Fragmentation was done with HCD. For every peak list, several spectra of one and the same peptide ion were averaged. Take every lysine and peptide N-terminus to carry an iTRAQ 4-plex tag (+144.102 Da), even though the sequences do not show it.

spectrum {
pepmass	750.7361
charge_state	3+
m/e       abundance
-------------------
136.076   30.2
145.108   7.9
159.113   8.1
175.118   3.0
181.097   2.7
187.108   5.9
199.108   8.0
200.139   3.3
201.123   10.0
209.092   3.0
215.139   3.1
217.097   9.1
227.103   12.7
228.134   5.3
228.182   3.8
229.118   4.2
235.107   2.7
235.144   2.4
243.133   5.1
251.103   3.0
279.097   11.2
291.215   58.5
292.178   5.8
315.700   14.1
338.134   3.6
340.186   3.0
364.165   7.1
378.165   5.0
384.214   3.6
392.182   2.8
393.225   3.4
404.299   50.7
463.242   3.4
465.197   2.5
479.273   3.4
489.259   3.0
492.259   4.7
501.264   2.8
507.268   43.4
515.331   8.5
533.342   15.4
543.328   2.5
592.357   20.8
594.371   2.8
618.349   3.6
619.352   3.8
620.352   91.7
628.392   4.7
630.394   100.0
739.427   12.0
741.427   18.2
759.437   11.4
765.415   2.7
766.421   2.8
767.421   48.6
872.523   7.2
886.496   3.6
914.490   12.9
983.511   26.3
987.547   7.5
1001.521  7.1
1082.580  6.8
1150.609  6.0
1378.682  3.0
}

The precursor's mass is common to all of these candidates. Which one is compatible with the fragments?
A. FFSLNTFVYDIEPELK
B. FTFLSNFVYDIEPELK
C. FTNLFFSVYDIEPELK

C = FTNLFFSVYDIEPELK. Matched b and y ions stand at 12 for A, 13 for B and 17 for C.

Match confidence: confident
Peaks accounted for: immonium Y 136.076, cleaved tag 145.108, internal SV-CO 159.113, internal SV 187.108, internal EP-CO 199.108, internal NL-CO 200.139, internal DI-CO 201.123, internal EP-H2O 209.092, internal IE-CO 215.139, internal FS-H2O 217.097, internal EP 227.103, internal NL 228.134, internal DI 229.118, internal FS 235.107, internal IE 243.133, internal YD-CO 251.103, internal YD 279.097, y1 291.215, b1 292.178, y4(2+) 315.700, internal IEP 340.186, internal VYD 378.165, internal YDI 392.182, b2 393.225, y2 404.299, internal SVYD 465.197, a3 479.273, b3-H2O 489.259, b3 507.268, y3-H2O 515.331, y3 533.342, a4 592.357, b4 620.352, y4 630.394, a5 739.427, y5-H2O 741.427, y5 759.437, b5 767.421, y6 872.523, a6 886.496, b6 914.490, b7-H2O 983.511, y7 987.547, b7 1001.521, b8-H2O 1082.580, y8 1150.609, b10 1378.682